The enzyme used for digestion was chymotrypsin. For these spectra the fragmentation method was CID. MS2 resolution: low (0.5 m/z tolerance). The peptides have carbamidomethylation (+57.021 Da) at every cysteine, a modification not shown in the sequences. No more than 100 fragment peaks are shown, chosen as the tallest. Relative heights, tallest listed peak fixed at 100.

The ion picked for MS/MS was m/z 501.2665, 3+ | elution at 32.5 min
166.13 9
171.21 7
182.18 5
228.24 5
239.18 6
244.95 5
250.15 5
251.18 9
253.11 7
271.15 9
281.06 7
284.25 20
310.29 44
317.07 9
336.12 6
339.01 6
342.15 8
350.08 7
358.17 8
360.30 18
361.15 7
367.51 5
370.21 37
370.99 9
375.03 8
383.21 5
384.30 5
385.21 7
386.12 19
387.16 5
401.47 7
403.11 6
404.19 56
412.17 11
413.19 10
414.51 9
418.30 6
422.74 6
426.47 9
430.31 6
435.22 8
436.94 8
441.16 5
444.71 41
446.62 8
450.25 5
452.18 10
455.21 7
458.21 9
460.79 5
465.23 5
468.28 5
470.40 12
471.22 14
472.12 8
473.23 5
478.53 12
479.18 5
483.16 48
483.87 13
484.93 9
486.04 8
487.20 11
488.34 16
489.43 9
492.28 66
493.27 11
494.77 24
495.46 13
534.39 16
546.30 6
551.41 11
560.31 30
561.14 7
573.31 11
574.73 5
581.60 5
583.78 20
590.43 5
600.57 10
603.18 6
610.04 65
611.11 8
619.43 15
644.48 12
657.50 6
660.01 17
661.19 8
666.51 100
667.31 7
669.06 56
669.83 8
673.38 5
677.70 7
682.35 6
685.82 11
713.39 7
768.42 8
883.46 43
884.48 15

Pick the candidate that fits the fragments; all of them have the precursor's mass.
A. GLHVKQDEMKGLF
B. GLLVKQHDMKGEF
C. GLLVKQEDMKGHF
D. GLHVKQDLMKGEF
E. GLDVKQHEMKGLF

Which one? C, GLLVKQEDMKGHF. Series b and y, matched ions: 7 for A, 10 for B, 18 for C, 7 for D and 8 for E.

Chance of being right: 0.99
Annotated peaks: y1 166.13, b2 171.21, b3 284.25, y5 2+ 310.29, y3 360.30, b4 383.21, y11 3+ 444.71, y4-H2O 470.40, y4-NH3 471.22, y4 488.34, p-H2O 3+ 495.46, y9 2+ 560.31, b11 2+ 600.57, y10 2+ 610.04, y5 619.43, b12-H2O 2+ 660.01, y11 2+ 666.51, b12 2+ 669.06, b7 768.42, b8 883.46, b8 13C 884.48